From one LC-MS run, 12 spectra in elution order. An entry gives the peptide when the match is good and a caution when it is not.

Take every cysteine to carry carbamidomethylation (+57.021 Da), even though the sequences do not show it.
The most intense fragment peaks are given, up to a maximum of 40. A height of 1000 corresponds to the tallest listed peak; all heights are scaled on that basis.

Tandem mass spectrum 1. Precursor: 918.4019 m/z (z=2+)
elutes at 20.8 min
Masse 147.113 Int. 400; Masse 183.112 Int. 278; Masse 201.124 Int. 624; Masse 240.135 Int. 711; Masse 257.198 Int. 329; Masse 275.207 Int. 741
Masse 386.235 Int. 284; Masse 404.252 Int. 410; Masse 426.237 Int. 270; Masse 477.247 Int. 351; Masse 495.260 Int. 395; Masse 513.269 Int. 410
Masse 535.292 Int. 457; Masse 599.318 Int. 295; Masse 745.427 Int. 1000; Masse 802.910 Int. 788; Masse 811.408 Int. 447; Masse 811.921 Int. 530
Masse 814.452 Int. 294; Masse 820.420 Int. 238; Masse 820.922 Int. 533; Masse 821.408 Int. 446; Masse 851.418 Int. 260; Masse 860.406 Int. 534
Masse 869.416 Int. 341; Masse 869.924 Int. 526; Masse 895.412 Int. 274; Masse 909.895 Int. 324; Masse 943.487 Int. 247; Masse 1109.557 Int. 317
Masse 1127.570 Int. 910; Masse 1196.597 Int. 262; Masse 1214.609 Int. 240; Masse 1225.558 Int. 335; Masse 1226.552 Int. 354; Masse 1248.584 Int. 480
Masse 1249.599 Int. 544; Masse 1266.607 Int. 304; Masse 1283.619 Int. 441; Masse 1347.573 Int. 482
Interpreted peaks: 147.113 y1, 201.124 a2, 257.198 y2-H2O, 275.207 y2, 386.235 y3-H2O, 404.252 y3, 426.237 b4-H3PO4, 513.269 b5-H3PO4, 535.292 y4, 745.427 y6, 814.452 y7-H3PO4, 869.416 precursor-H3PO4++, 869.924 precursor-H3PO4++ isotope, 895.412 y7-NH3, 909.895 precursor-NH3++, 943.487 y8-H3PO4, 1127.570 y10-H3PO4, 1214.609 y11-H3PO4, 1225.558 y10, 1226.552 y10 isotope
Assignment: EVKS[+79.9663]SPSES[+79.9663]PLMEKK
P(correct): 0.95

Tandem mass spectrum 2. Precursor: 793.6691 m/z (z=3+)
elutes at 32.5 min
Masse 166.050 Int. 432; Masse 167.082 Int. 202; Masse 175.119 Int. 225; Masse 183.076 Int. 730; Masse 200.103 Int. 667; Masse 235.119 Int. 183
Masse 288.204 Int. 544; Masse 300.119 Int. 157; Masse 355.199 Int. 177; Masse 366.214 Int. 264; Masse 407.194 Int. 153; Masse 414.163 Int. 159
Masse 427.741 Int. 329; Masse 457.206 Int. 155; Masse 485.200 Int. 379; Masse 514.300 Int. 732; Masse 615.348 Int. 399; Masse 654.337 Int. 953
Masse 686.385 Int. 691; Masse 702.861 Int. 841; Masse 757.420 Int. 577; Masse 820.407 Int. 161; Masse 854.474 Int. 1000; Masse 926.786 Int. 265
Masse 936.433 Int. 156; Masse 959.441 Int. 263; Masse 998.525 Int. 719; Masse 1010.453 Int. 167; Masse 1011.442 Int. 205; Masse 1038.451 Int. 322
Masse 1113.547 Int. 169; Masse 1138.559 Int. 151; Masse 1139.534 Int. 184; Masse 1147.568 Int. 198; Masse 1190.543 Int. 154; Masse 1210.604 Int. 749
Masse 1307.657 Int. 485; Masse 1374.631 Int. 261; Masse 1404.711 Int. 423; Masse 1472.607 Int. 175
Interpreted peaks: 366.214 y3, 936.433 y9, 1010.453 a9, 1038.451 b9
Assignment: RAEDSYTSQHTS[+79.9663]PESEGAPHL
P(correct): 0.35
Alternative assignments: RAEDSY[+79.9663]TSQHTSPESEGAPHL [0.15]; RAEDSYTSQHT[+79.9663]SPESEGAPHL [0.05]

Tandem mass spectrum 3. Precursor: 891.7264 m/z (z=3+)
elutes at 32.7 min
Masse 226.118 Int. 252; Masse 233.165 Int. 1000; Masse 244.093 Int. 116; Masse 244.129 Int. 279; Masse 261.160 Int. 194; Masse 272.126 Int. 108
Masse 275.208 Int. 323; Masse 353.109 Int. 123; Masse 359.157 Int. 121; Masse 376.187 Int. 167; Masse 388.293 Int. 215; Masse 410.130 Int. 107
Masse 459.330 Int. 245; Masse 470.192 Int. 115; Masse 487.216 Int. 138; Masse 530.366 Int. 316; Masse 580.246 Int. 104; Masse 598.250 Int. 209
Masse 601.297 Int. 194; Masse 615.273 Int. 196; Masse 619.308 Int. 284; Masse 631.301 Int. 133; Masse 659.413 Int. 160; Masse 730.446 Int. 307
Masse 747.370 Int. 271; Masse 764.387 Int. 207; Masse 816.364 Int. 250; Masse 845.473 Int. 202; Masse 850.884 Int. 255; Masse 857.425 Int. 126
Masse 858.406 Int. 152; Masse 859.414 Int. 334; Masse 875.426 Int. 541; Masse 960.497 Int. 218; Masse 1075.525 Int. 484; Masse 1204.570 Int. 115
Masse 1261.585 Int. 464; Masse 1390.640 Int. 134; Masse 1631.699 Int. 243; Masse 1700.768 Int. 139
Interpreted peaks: 226.118 int QP, 233.165 a2, 244.093 int DQ, 244.129 b4-NH3++, 261.160 b2, 272.126 int AEA, 275.208 y2, 359.157 int DKD, 376.187 b3, 388.293 y3, 459.330 y4, 487.216 int DKDQ, 530.366 y5, 601.297 b5-H2O, 619.308 b5, 631.301 y12++, 659.413 y6, 730.446 y7, 747.370 b6, 845.473 y8, 850.884 y17-H3PO4++, 857.425 b7-H2O, 858.406 b7-NH3, 875.426 b7, 960.497 y9, 1075.525 y10, 1204.570 y11, 1261.585 y12, 1390.640 y13, 1700.768 y17-H3PO4
Assignment: FIDKDQQPS[+79.9663]GSEGEDDDAEAALKK
P(correct): 0.60
Alternative assignments: FIDKDQQPSGS[+79.9663]EGEDDDAEAALKK [0.40]

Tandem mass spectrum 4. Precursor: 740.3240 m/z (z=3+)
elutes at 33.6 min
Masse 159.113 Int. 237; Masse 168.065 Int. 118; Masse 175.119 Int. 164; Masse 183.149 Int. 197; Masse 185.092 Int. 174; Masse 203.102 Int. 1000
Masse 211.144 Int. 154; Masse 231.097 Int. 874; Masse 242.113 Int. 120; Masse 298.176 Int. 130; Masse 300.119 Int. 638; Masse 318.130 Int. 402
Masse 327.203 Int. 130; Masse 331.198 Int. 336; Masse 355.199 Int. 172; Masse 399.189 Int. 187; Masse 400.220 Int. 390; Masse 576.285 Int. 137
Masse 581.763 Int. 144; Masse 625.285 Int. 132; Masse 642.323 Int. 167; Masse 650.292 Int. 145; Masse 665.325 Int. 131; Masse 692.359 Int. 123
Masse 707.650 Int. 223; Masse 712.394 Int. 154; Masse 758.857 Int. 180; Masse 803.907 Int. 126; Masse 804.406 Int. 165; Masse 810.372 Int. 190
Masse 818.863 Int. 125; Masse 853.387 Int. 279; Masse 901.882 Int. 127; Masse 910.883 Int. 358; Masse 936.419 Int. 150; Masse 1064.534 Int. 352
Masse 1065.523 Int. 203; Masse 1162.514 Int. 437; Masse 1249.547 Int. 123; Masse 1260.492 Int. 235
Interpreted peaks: 183.149 int PL-CO, 185.092 int SP, 203.102 a2, 211.144 int PL, 231.097 b2, 242.113 int SGP, 298.176 int PLS, 300.119 b3-H2O, 318.130 b3, 331.198 y3, 355.199 int SGPL, 399.189 b4-H2O, 400.220 y4-H3PO4, 581.763 y11-H3PO4++, 712.394 y7-H3PO4, 758.857 y15-H3PO4++, 810.372 y7, 901.882 y17++, 936.419 y9-H3PO4, 1162.514 y11-H3PO4, 1249.547 y12-H3PO4, 1260.492 y11
Assignment: TESVTSGPLSPEGS[+79.9663]PSKS[+79.9663]PSK
P(correct): 0.95
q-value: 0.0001

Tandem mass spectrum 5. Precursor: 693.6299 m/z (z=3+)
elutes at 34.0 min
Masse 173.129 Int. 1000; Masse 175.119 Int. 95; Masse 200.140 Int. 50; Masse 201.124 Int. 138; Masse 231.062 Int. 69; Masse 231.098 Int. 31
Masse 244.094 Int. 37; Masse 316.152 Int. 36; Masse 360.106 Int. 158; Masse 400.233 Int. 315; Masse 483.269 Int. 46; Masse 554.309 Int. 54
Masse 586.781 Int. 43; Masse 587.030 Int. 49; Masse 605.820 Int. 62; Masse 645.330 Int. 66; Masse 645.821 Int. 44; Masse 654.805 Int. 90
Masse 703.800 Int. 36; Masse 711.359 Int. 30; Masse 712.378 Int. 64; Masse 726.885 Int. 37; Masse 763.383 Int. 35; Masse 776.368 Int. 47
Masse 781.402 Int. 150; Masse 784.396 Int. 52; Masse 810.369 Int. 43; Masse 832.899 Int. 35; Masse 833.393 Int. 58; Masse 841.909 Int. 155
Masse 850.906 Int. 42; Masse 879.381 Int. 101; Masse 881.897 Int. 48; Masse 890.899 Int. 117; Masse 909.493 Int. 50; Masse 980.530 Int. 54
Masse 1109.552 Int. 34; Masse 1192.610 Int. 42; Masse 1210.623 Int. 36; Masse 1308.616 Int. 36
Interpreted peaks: 173.129 a2, 175.119 y1, 200.140 int AK, 201.124 b2, 231.062 int DD, 231.098 int TE, 316.152 b3, 360.106 int DDE, 400.233 y3, 483.269 y4-H3PO4, 554.309 y5-H3PO4, 654.805 y12-H3PO4++, 703.800 y12++, 712.378 y7-H3PO4, 833.393 y15-H3PO4++, 879.381 y8-H3PO4, 890.899 y16-H3PO4++, 1308.616 y12-H3PO4
Assignment: SIDDEITEAKS[+79.9663]GTAT[+79.9663]PQR
P(correct): 0.90
Alternative assignments: SIDDEIT[+79.9663]EAKSGTAT[+79.9663]PQR [0.05]

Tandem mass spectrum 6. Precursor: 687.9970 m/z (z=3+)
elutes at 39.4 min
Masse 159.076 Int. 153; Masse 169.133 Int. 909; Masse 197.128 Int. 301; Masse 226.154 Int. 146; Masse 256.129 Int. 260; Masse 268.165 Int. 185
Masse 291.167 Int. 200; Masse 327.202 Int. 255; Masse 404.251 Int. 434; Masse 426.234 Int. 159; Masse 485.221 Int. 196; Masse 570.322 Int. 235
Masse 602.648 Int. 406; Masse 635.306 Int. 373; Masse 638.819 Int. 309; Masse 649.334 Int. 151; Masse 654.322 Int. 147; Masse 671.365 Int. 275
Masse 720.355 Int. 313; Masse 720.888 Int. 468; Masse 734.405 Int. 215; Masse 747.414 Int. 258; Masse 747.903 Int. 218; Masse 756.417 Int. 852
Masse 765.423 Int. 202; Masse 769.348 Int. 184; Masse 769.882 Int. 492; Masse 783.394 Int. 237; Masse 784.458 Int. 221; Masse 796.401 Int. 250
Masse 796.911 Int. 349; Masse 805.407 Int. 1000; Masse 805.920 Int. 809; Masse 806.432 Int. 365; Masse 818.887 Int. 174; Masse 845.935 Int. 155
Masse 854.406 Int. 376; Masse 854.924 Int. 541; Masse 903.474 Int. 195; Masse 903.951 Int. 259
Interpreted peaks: 159.076 b2, 256.129 b3, 268.165 int PVA, 291.167 y3, 404.251 y4, 426.234 b5, 635.306 y17+++, 720.355 y13-H3PO4++, 769.348 y13++, 769.882 y14-H3PO4++, 805.407 y15-H3PO4++, 818.887 y14++, 854.406 y15++, 903.474 y17-H3PO4++
Assignment: TGPVAVAS[+79.9663]LRRSTS[+79.9663]DIGSK
P(correct): 0.20
Alternative assignments: TGPVAVASLRRS[+79.9663]TS[+79.9663]DIGSK [0.20]; TGPVAVAS[+79.9663]LRRS[+79.9663]TSDIGSK [0.15]; TGPVAVASLRRST[+79.9663]S[+79.9663]DIGSK [0.10]

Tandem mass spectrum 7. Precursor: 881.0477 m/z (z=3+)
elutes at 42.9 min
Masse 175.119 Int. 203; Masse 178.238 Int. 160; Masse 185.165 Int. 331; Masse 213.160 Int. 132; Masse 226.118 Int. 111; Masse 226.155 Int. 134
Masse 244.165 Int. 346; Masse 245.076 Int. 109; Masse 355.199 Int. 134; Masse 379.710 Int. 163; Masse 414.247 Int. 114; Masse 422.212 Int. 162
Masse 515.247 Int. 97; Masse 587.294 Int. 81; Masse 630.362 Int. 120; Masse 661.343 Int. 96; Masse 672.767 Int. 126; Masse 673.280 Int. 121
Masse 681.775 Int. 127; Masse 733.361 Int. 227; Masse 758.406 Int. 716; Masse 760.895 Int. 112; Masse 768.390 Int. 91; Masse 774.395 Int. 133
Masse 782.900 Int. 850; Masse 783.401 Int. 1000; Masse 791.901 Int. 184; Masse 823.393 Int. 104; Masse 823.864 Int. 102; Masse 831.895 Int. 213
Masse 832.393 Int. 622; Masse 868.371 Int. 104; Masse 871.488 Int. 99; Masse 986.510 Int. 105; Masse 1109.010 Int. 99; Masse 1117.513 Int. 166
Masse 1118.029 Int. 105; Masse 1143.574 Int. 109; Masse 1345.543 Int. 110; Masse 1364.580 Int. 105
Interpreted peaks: 185.165 a2, 213.160 b2, 226.155 y2-H2O, 244.165 y2, 355.199 y3-NH3, 379.710 y7++, 515.247 int PSTTQ, 661.343 y6, 758.406 y7, 823.864 y15-H3PO4++, 871.488 y8, 986.510 y9
Assignment: IVPS[+79.9663]YRTQS[+79.9663]SSCEDLPSTTQPK
P(correct): 0.10
Alternative assignments: IVPS[+79.9663]YRTQSSS[+79.9663]CEDLPSTTQPK [0.10]; IVPS[+79.9663]YRTQSS[+79.9663]SCEDLPSTTQPK [0.10]; IVPSYRTQS[+79.9663]S[+79.9663]SCEDLPSTTQPK [0.10]

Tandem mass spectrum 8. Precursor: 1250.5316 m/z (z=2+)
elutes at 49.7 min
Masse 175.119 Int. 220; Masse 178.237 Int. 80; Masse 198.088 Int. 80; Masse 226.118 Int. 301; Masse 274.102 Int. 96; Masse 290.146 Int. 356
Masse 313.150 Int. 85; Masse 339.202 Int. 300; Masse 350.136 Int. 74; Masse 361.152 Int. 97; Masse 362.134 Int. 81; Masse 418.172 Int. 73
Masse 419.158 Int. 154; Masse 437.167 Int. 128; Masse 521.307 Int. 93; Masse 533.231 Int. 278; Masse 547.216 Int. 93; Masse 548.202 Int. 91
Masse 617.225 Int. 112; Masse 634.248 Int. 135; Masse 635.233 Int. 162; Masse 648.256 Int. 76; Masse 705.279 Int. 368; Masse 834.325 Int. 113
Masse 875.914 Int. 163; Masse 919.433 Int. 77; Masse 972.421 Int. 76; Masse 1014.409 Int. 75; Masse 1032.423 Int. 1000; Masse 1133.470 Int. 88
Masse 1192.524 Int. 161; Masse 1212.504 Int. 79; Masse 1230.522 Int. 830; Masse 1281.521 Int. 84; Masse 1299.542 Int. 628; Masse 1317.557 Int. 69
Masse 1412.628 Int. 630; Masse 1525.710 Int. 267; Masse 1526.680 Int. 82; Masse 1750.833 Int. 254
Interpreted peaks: 175.119 y1, 198.088 b2-H2O, 226.118 int PQ, 274.102 int GES, 290.146 y2, 313.150 int SPQ, 339.202 int PQL, 350.136 int YGE, 361.152 b3-H2O, 362.134 b3-NH3, 418.172 b4-H2O, 419.158 b4-NH3, 437.167 int SYGE, 533.231 y4, 547.216 b5-H2O, 548.202 b5-NH3, 634.248 b6-H2O, 635.233 b6-NH3, 648.256 y5, 705.279 y6, 834.325 y7, 875.914 y16-H3PO4++, 919.433 y17-H3PO4++, 1014.409 y9-H2O, 1032.423 y9, 1133.470 y10, 1212.504 y11-H2O, 1230.522 y11, 1299.542 y12-H3PO4, 1412.628 y13-H3PO4, 1525.710 y14-H3PO4, 1750.833 y16-H3PO4
Assignment: QSYGESPQLLS[+79.9663]PTPTEGDQDDR
P(correct): 0.99

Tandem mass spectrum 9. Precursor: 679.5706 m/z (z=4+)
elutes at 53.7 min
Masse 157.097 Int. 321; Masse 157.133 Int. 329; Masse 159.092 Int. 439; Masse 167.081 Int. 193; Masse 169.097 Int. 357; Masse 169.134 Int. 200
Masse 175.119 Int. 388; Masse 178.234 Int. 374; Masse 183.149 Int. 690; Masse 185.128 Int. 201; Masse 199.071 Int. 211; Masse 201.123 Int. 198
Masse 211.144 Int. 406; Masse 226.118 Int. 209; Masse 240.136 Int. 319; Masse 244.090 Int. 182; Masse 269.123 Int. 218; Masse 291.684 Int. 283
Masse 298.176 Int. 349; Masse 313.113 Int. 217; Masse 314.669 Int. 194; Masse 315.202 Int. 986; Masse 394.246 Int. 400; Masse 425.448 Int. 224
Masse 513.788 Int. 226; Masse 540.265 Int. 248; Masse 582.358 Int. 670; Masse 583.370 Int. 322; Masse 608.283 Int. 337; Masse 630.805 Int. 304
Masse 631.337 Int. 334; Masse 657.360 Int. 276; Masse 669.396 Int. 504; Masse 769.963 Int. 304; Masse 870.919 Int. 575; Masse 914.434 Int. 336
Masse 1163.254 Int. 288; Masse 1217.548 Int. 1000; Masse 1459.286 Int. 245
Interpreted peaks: 159.092 immonium W, 201.123 y2-NH3, 291.684 y6++, 298.176 y3-NH3, 315.202 y3, 394.246 b4, 540.265 b10++, 582.358 y6, 657.360 b7-H3PO4, 669.396 y7
Assignment: KPPAPPS[+79.9663]PVQSQS[+79.9663]PSTNWSPAVPAK
P(correct): 0.50
Alternative assignments: KPPAPPS[+79.9663]PVQSQSPS[+79.9663]TNWSPAVPAK [0.10]; KPPAPPS[+79.9663]PVQS[+79.9663]QSPSTNWSPAVPAK [0.10]; KPPAPPS[+79.9663]PVQSQSPST[+79.9663]NWSPAVPAK [0.05]

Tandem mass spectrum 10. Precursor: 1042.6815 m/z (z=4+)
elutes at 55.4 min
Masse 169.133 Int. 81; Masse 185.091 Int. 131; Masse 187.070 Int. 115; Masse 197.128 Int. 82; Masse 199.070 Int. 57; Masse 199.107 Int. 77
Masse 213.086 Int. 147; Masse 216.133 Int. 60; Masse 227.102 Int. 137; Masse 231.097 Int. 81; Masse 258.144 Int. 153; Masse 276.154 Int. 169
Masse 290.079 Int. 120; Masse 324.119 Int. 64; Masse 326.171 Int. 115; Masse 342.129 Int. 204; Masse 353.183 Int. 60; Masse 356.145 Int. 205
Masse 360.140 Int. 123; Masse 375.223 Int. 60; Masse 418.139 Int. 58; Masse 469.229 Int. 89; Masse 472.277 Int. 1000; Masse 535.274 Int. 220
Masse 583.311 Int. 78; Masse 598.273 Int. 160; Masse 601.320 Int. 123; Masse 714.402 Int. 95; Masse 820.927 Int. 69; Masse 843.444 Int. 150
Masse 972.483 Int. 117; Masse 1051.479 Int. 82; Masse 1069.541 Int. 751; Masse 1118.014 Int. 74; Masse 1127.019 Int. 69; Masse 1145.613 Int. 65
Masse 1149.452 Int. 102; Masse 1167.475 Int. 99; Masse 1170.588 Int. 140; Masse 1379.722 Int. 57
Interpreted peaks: 169.133 int PV-CO, 187.070 int EG, 197.128 int PV, 199.107 int TP, 213.086 b2-H2O, 216.133 int SK, 227.102 int PE, 231.097 b2, 258.144 y2-H2O, 276.154 y2, 290.079 int EC, 326.171 int EPV, 342.129 b3-H2O, 356.145 int PEE, 360.140 b3, 375.223 y3, 418.139 int CEQ, 469.229 int PEEL, 472.277 y4, 535.274 y9++, 583.311 y5-H2O, 598.273 int PEELE, 601.320 y5, 714.402 y6, 843.444 y7, 972.483 y8, 1069.541 y9, 1170.588 y10
Assignment: ETEVSKGS[+79.9663]AES[+79.9663]PDEGITTTEGEGECEQTPEELEPVEK
P(correct): 0.30
Alternative assignments: ETEVS[+79.9663]KGSAES[+79.9663]PDEGITTTEGEGECEQTPEELEPVEK [0.20]; ETEVSKGSAES[+79.9663]PDEGIT[+79.9663]TTEGEGECEQTPEELEPVEK [0.05]; ETEVSKGSAES[+79.9663]PDEGITTT[+79.9663]EGEGECEQTPEELEPVEK [0.05]

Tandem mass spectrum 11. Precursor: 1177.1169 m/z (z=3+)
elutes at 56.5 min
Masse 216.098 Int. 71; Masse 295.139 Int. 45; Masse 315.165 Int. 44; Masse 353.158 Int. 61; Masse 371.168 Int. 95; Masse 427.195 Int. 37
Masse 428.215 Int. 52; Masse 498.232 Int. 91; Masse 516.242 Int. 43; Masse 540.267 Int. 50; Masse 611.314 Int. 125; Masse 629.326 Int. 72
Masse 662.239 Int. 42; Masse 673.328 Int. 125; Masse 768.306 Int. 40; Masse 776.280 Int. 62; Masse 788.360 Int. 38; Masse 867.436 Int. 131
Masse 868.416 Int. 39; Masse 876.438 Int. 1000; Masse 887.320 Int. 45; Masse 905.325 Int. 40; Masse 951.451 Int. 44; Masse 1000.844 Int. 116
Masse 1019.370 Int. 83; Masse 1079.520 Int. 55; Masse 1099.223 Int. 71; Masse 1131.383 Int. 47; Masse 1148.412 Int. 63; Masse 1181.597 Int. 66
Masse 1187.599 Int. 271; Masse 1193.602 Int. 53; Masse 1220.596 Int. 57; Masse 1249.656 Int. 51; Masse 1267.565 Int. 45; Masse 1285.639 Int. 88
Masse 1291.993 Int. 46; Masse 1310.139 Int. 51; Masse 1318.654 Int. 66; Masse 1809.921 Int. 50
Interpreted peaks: 216.098 b3, 353.158 y3-H2O, 371.168 y3, 498.232 b7-H2O, 516.242 b7, 611.314 b8-H2O, 629.326 b8, 662.239 y5, 776.280 y6, 887.320 y7-H2O, 905.325 y7, 1019.370 y8, 1131.383 y9-NH3, 1148.412 y9
Assignment: GASAATGIPLES[+79.9663]DEDSNDNDNDLENENCMHTN
P(correct): 0.75
Alternative assignments: GASAATGIPLESDEDS[+79.9663]NDNDNDLENENCMHTN [0.10]

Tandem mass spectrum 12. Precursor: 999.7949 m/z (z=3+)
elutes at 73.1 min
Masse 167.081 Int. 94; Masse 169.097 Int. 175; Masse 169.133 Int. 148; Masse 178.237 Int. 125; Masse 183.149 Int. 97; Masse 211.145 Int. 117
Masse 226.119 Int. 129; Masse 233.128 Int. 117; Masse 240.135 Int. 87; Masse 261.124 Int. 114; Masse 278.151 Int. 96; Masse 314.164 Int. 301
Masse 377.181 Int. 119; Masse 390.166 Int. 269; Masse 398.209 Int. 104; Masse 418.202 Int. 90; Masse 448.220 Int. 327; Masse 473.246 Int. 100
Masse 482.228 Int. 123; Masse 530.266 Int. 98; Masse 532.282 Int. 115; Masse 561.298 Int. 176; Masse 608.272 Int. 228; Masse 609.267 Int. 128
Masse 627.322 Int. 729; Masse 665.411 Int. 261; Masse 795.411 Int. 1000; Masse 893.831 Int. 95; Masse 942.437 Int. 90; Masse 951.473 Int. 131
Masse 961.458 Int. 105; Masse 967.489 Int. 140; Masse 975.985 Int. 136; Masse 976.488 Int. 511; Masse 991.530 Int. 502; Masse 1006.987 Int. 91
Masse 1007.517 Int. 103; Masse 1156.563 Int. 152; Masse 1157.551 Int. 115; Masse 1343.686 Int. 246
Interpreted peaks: 169.097 int PA, 183.149 int PL-CO, 211.145 int PL, 226.119 int APG, 233.128 int YP-CO, 261.124 int YP, 314.164 y7++, 390.166 int PYE, 398.209 y9++, 473.246 y5, 482.228 int PPATD, 530.266 y6, 627.322 y7, 795.411 y9, 975.985 y22-H3PO4++, 991.530 y11
Assignment: EGYPLPYEPPATDGS[+79.9663]PGPTPVPAPGPGSGR
P(correct): 0.45
Alternative assignments: EGYPLPYEPPAT[+79.9663]DGSPGPTPVPAPGPGSGR [0.05]

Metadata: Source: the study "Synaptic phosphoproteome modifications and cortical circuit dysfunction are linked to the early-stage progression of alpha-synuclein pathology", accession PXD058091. The sample was taken from Mus musculus. Enzyme used for proteolysis: trypsin. Instrument: Orbitrap Fusion Lumos; fragmentation: HCD.